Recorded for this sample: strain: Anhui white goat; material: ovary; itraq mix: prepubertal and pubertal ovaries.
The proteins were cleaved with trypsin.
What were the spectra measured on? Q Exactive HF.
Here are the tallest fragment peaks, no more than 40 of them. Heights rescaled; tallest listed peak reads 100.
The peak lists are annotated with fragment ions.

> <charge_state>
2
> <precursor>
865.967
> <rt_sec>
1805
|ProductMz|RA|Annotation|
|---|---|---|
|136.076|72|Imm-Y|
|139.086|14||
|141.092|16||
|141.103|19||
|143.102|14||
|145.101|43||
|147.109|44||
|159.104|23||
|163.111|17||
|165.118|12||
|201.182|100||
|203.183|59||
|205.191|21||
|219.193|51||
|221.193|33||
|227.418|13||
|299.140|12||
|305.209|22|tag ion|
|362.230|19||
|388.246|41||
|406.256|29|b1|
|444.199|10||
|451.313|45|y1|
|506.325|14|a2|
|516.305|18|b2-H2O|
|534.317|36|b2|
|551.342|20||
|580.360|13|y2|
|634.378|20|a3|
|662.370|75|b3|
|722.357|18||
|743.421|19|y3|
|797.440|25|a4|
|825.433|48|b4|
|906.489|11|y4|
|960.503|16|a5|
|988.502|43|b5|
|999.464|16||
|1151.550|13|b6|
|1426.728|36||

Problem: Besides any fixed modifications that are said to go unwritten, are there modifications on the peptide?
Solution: Yes, report an iTRAQ 8-plex tag on the N-terminus and an iTRAQ 8-plex tag on K8.

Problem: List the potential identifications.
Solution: (itraq8)-TQQYYYEK(itraq8)
P(correct): 90%

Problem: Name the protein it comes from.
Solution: Alpha-1,4 glucan phosphorylase (A0A8C2NY23), residues 71 to 78 (shared; other genes: 8).

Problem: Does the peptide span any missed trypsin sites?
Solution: Missed sites: 0.

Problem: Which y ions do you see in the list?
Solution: y1, y2, y3 and y4.

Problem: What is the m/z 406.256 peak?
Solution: Ion b1 is the peak at m/z 406.256: the first residue (T), charge 1+.